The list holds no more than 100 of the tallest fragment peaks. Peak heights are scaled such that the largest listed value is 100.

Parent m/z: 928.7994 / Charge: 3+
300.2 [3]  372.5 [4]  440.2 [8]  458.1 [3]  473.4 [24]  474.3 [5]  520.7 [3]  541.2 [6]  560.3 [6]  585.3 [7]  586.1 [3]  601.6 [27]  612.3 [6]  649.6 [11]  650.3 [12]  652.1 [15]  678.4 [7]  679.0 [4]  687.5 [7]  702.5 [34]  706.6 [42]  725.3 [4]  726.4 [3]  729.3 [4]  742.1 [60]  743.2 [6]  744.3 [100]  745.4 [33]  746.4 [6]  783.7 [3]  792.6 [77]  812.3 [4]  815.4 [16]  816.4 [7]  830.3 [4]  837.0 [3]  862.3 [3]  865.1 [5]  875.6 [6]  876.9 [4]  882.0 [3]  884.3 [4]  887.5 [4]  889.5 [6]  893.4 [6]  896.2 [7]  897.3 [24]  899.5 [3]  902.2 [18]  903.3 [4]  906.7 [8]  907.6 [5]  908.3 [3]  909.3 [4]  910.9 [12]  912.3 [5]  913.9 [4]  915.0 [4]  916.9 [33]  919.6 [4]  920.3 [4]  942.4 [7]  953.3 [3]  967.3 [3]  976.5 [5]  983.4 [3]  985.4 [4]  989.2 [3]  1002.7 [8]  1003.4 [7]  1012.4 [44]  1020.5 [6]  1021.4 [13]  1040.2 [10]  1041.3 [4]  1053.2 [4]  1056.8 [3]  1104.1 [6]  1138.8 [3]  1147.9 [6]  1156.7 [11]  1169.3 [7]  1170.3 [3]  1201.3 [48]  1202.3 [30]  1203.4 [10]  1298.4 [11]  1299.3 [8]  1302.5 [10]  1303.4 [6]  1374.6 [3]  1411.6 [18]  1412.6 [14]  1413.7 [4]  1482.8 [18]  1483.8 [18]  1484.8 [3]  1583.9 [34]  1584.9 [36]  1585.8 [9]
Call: [+229.1629]-SASSYSDIEEIATPDSSAPSSPK[+229.1629]
Probability correct: 99%
Competing matches: none close
PTMs: a TMT 6/10/11-plex tag on the N-terminus and a TMT 6/10/11-plex tag on K23
Chemical formula: C113[13C]8H192N26[15N]2O46
Explained intensity: 62%
Bond coverage: 12 of 22
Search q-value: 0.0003
From protein: Neuron navigator 1 (NAV1, Q8NEY1)
Protein positions: 1233-1255
Protein's organism: Homo sapiens
Precursor neutral mass: 2783.376 Da
Fragment matches: {"y5": 744.3, "b13(2+)": 792.6, "b12(2+)": 742.1, "y10": 1201.3, "b11(2+)": 706.6, "b13 isotope": 1584.9, "b13": 1583.9, "y5 isotope": 745.4, "y10 isotope": 1202.3, "y10(2+)": 601.6, "y2": 473.4, "b12 isotope": 1483.8, "b12": 1482.8, "y7": 902.2, "b11": 1411.6, "y6": 815.4, "y11(2+)": 652.1, "b11 isotope": 1412.6, "b18(2+) or y18-H2O(2+)": 1021.4, "b10": 1298.4, "b21(2+)": 1156.7, "b8": 1040.2, "y11": 1302.5, "b10 isotope": 1299.3, "y6 isotope": 816.4, "y12(2+)": 687.5, "y3": 560.3, "y11 isotope": 1303.4, "y2 isotope": 474.3, "b8 isotope": 1041.3, "b17(2+)": 985.4, "b5": 725.3, "y7 isotope": 903.3, "b6": 812.3}

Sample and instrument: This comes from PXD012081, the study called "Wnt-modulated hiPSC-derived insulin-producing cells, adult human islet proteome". This sample is of Homo sapiens origin. Experimental condition: run type: fraction series; material: hiPSC-derived pancreatic endocrine cells and adult pancreatic islets (mixed in TMT pool); extract: basic pH reversed-phase peptide fraction. The proteins underwent trypsin digestion. Spectra were recorded on Orbitrap Fusion using CID fragmentation. Fragment masses are of low resolution, good to about 0.5 m/z.